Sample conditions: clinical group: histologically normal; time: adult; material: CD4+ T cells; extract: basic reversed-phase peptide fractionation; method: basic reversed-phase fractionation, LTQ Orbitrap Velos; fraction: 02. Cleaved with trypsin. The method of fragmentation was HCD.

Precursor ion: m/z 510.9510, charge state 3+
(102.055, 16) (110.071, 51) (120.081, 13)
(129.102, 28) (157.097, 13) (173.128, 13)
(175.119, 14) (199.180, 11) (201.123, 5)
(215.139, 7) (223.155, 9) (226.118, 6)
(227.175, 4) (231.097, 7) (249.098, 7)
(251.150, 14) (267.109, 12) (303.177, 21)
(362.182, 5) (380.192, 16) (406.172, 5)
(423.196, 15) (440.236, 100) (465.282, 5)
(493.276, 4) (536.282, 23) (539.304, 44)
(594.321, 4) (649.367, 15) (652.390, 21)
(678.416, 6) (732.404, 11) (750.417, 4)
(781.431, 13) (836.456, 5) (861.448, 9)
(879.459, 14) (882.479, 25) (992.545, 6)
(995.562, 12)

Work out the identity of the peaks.
mz,ion
175.119,y1
303.177,y2
440.236,y3
539.304,y4
652.390,y5
781.431,y6
882.479,y7
995.562,y8
157.097,b1
423.196,b3
536.282,b4
649.367,b5
750.417,b6
879.459,b7
992.545,b8
732.404,b6-H2O
861.448,b7-H2O
129.102,a1
199.180,int LI-CO
215.139,int IT
223.155,int HL-CO
227.175,int LI
231.097,int TE
249.098,int EH-H2O
251.150,int HL
267.109,int EH
362.182,int EHL-H2O
380.192,int EHL
465.282,int HLIT
493.276,int EHLI
102.055,imm(E)
110.071,imm(H)

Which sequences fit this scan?
(carb)-LEHLITELVHQR
Reliability: 99%

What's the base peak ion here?
m/z: 440.236 | Ion: y3 | Description: the last 3 residues (HQR), charge 1+

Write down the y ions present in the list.
y1, y2, y3, y4, y5, y6, y7 and y8.

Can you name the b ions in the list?
b1, b3, b4, b5, b6, b7 and b8.

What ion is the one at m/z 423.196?
The annotation at m/z 423.196 is b3, which stands for the first 3 residues (LEH), charge 1+.